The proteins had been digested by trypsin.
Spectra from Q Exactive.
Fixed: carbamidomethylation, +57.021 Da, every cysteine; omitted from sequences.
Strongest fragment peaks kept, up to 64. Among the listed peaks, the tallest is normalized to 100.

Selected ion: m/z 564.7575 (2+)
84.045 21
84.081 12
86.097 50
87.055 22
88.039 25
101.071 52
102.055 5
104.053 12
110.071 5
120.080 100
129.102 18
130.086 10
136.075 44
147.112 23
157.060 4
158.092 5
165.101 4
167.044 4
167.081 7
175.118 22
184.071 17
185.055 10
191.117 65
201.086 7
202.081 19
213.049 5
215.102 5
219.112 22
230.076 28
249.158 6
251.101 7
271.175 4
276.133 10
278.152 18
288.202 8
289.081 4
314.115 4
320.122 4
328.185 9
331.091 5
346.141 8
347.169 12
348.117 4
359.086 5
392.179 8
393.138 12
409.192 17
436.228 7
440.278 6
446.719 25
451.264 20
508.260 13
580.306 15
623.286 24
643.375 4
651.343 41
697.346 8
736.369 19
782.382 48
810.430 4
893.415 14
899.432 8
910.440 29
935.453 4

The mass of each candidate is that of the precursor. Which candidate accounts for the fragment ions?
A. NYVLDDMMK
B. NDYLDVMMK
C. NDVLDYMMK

B, sequence NDYLDVMMK. Ion matches (b and y): 4 for A, 9 for B and 5 for C.

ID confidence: 99%
Matched peaks: 147.11 y1 | 278.15 y2 | 409.19 y3 | 508.26 y4 | 623.29 y5 | 736.37 y6 | 899.43 y7 | 230.08 b2 | 393.14 b3 | 129.10 y1-H2O | 130.09 y1-NH3 | 213.05 b2-NH3 | 87.06 a1 | 202.08 a2 | 328.19 int(LDV) | 346.14 int(DVM) | 392.18 int(DYL) | 84.08 imm(K-NH3) | 86.10 imm(L/I) | 88.04 imm(D) | 104.05 imm(M) | 136.08 imm(Y)
Probable co-eluting peptide: AFQMAEYLR [z=2] - 175.12 y1 | 219.11 b2 | 288.20 y2 | 347.17 b3 | 451.26 y3 | 580.31 y4 | 651.34 y5 | 782.38 y6 | 910.44 y7